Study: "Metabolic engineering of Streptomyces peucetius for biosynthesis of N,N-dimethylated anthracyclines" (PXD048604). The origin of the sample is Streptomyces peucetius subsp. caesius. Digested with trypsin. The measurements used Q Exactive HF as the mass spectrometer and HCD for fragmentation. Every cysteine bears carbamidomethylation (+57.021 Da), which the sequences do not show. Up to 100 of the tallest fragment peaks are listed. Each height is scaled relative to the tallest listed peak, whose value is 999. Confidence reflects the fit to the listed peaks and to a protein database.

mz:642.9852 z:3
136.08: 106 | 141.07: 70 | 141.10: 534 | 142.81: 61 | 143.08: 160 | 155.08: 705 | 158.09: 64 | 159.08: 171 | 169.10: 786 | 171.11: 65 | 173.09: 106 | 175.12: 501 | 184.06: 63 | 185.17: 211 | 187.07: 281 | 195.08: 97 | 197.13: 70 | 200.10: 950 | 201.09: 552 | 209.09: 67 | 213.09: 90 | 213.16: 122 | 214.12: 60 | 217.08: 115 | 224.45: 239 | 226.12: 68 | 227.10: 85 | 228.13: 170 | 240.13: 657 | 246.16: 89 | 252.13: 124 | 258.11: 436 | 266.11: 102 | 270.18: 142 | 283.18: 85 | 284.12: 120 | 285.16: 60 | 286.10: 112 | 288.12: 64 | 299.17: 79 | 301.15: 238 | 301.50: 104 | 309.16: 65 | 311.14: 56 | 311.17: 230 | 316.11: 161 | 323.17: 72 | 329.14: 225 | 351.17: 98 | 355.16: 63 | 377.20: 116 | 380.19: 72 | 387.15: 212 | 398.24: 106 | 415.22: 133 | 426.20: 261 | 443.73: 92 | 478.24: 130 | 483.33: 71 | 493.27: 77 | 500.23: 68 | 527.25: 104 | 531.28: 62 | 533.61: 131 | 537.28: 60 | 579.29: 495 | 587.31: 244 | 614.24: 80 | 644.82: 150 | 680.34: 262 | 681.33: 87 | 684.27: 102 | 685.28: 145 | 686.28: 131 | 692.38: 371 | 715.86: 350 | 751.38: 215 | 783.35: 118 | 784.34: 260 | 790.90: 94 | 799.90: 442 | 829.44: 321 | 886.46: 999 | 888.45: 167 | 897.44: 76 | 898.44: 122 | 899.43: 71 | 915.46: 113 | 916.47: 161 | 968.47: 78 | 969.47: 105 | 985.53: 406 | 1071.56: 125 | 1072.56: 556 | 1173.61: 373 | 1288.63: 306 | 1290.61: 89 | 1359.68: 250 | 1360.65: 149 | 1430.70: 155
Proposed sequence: AGAEPAAADTSVGHLTTMAR (very strong, 99%)
Elemental formula: C79H131N25O29S
Calculated monoisotopic mass: 1925.9265 Da
Matched intensity: 65%
Cleavages seen: 17 of 19
Precursor neutral mass: 1925.934 Da
Residues the ladder does not order: A1-A3
Peak annotations: 141.10 internal PA-CO, 143.08 internal AA, 158.09 y1-NH3, 169.10 internal PA, 173.09 internal AE-CO, 175.12 y1, 200.10 b3, 201.09 internal AE, 209.09 internal EP-H2O, 214.12 internal AAA, 217.08 internal DT, 227.10 internal EP, 240.13 internal PAA, 246.16 y2, 258.11 internal GAE, 288.12 internal ADT, 301.15 a4, 311.14 b4-H2O, 311.17 internal PAAA, 329.14 b4, 355.16 internal GAEP, 377.20 y3, 415.22 y7^2, 426.20 b5, 443.73 y8^2, 478.24 y4, 493.27 y9^2, 527.25 internal PAAADT, 579.29 y5, 587.31 y11^2, 644.82 y12^2, 680.34 y13^2, 692.38 y6, 715.86 y14^2, 751.38 y15^2, 790.90 y16-H2O^2, 799.90 y16^2, 829.44 y7, 886.46 y8, 985.53 y9, 1072.56 y10, 1173.61 y11, 1288.63 y12, 1359.68 y13, 1430.70 y14
Likely co-fragmented peptide: DAEALVAYCDR, 2+, precursor 641.79. Ions: 187.07 b2, 316.11 b3, 387.15 b4, 500.23 b5, 783.35 y6